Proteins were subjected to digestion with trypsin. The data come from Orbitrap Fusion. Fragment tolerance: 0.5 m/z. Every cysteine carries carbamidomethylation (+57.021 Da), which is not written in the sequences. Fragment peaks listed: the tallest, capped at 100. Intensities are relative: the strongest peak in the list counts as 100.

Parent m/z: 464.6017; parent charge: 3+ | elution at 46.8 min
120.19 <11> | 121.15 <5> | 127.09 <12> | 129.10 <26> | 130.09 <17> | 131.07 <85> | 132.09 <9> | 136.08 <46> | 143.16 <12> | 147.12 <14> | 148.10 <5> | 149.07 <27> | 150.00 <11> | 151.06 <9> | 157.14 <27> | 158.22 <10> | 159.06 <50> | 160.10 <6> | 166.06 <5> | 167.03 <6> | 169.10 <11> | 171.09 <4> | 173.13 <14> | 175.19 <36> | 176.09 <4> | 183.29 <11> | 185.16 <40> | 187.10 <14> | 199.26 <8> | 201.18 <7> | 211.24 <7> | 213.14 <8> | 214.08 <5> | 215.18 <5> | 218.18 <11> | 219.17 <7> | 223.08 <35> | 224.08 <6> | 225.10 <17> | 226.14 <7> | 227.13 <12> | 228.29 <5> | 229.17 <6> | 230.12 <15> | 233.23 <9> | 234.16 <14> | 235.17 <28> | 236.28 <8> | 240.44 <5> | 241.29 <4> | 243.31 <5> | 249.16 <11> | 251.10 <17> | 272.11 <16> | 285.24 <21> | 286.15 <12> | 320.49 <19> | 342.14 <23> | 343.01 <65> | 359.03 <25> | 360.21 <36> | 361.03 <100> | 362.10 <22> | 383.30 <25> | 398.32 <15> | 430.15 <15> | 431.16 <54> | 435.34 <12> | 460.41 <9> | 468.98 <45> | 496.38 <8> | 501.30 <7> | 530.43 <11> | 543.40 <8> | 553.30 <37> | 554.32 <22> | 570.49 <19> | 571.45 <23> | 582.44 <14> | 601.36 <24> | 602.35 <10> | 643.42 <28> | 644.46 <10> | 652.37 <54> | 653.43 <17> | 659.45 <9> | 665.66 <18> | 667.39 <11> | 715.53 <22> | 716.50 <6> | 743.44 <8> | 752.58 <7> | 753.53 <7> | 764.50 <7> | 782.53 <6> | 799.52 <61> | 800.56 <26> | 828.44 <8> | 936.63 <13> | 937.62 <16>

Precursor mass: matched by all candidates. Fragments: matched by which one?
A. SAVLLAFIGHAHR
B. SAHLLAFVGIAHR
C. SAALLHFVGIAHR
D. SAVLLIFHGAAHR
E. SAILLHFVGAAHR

Choose C, SAALLHFVGIAHR. b and y ions matched: 3 for A, 9 for B, 11 for C, 4 for D and 5 for E.

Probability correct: 99%
Fragment assignments:
- y1, 175.19
- y3, 383.30
- y5, 553.30
- y6, 652.37
- y7, 799.52
- y8, 936.63
- y8²⁺, 468.98
- b2, 159.06
- b3, 230.12
- b4, 343.01
- a2, 131.07
- imm. F, 120.19
- y6 M+1, 653.43
- y7 M+1, 800.56